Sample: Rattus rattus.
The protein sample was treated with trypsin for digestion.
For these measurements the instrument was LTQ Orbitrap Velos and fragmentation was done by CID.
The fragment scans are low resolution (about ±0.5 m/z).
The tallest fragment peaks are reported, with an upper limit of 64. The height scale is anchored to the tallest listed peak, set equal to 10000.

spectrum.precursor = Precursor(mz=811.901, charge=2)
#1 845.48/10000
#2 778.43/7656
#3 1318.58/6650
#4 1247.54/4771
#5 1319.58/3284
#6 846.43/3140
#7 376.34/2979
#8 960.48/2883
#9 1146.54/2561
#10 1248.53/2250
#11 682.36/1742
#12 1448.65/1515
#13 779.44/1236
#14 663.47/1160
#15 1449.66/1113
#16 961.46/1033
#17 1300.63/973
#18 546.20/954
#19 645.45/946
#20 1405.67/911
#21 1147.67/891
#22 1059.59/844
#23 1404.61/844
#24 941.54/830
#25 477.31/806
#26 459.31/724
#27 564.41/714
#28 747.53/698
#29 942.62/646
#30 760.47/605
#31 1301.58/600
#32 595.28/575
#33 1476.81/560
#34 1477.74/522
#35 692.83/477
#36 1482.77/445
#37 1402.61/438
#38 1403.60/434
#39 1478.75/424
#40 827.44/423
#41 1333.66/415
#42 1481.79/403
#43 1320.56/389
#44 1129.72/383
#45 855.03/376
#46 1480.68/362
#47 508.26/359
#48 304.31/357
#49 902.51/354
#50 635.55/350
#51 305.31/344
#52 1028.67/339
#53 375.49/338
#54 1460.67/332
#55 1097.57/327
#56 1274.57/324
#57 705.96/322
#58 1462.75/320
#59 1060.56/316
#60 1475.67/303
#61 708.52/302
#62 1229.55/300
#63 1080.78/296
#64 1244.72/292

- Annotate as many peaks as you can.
  y4 508.26, y5 +S 595.28, y6 +S 682.36, y7 +Y 845.48, y8 +D 960.48, y9 +V 1059.59, y10 +S 1146.54, y11 +T 1247.54, b1 +(itraq8)-A 376.34, b2 +T 477.31, b3 +S 564.41, b4 +V 663.47, b5 +D 778.43, b6 +Y 941.54, b7 +S 1028.67, b10 +SFA 1333.66, b11 +D 1448.65, y7-H2O 827.44, y11-H2O 1229.55, b2-H2O 459.31, b4-H2O 645.45, b5-H2O 760.47, b8-H2O 1097.57, b9-H2O 1244.72, a4 635.55, b5 isotope 779.44, y7 isotope 846.43, y8 isotope 961.46, y9 isotope 1060.56, y10 isotope 1147.67, y11 isotope 1248.53, b11 isotope 1449.66

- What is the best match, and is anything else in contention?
  1. (itraq8)-ATSVDYSSFADR (prob. 99%)

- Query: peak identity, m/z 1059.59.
  The peak at m/z 1059.59 belongs to y9, i.e. the last 9 residues (VDYSSFADR), charge 1+.

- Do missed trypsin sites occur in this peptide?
  No missed cleavages.